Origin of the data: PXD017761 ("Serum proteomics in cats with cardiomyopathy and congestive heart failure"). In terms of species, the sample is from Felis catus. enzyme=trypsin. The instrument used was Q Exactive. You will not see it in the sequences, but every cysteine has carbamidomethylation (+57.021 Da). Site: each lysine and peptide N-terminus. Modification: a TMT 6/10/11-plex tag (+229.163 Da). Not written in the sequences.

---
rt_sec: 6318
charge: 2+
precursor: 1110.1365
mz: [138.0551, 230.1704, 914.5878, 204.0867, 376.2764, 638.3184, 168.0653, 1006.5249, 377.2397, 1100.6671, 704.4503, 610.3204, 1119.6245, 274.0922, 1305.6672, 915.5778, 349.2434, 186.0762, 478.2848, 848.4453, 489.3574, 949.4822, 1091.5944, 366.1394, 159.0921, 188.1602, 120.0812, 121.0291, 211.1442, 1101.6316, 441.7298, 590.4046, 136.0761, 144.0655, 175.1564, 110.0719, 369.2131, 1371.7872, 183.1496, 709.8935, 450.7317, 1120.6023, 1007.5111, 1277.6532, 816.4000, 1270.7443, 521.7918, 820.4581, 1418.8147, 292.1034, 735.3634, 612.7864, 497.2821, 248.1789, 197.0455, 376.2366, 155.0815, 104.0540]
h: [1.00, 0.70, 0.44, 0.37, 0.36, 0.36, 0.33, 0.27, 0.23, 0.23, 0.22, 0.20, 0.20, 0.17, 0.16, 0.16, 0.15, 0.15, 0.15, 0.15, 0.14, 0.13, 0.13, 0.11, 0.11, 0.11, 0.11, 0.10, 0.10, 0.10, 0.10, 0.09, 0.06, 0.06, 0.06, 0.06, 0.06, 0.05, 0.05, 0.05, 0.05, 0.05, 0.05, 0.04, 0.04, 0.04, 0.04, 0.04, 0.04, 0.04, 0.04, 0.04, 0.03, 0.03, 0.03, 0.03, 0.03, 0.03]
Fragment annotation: 120.0812 is F immonium; 159.0921 is W immonium; 183.1496 is internal PL-CO; 211.1442 is internal PL; 230.1704 is whole tag; 349.2434 is a1; 369.2131 is internal PLTG; 376.2764 is y1; 377.2397 is b1; 478.2848 is b2; 489.3574 is y2; 590.4046 is y3; 610.3204 is a3; 638.3184 is b3; 704.4503 is y4; 735.3634 is b4; 820.4581 is a5; 848.4453 is b5; 914.5878 is y6; 1006.5249 is b7; 1100.6671 is y7; 1101.6316 is precursor-NH3²⁺; 1119.6245 is b8; 1305.6672 is b9
Peptide candidates:
#1 FTCPLTGIWPINTLK 99%
Mods: only the fixed ones | Formula: C99[13C]8H169N21[15N]2O25S | Precursor error: -0.2 ppm | Bond coverage: 12 of 14 | Order taken from the database: T6-G7, P10-I11